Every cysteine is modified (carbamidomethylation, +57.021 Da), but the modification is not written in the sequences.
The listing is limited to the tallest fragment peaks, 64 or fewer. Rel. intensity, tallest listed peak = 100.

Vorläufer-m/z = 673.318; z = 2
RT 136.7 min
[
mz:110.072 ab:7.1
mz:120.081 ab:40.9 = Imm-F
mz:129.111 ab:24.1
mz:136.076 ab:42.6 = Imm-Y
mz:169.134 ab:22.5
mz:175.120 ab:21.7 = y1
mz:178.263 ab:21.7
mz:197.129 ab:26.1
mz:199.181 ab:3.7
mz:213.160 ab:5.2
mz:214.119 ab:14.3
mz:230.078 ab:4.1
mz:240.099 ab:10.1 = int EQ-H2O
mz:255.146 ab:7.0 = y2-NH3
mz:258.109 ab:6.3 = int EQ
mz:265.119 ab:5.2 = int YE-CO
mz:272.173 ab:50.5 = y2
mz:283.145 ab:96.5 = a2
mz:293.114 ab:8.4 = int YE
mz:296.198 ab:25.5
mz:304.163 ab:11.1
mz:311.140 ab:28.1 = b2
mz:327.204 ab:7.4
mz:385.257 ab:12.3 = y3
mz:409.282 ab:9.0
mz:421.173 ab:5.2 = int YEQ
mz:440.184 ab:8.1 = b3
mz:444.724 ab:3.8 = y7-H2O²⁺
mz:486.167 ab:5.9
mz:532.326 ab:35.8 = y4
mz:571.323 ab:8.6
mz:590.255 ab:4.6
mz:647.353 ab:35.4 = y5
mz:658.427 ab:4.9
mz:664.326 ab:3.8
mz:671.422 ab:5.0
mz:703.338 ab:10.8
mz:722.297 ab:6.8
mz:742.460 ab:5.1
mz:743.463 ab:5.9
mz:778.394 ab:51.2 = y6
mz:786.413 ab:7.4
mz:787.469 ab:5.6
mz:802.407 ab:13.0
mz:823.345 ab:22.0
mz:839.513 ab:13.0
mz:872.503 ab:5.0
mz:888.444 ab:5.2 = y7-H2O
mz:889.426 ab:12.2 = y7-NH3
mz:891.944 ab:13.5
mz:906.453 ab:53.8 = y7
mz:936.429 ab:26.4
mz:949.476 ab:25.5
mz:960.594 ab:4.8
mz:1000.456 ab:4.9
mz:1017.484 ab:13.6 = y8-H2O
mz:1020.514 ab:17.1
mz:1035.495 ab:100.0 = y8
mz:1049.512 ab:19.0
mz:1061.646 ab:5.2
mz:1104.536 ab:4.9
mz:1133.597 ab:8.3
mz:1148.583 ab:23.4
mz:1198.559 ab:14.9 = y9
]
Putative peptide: FYEQMDFIPR
How sure: 0.99
Alternatives: n/a
Mods: none
Elemental formula: C63H88N14O17S
Theoretical neutral mass: 1344.6173 Da
Protein: Probable acetyltransferase protein (RHE_CH01217, Q2KAW4)

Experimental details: The origin of the sample is Rhizobium etli CFN 42. Recorded for this sample: strain: CFN42; material: free-living cells; setting: free-living culture; time: 6 h growth; medium: minimal medium with ammonium chloride and succinate. Peptides were produced with trypsin as the protease. The instrument was LTQ, and the fragmentation method was HCD.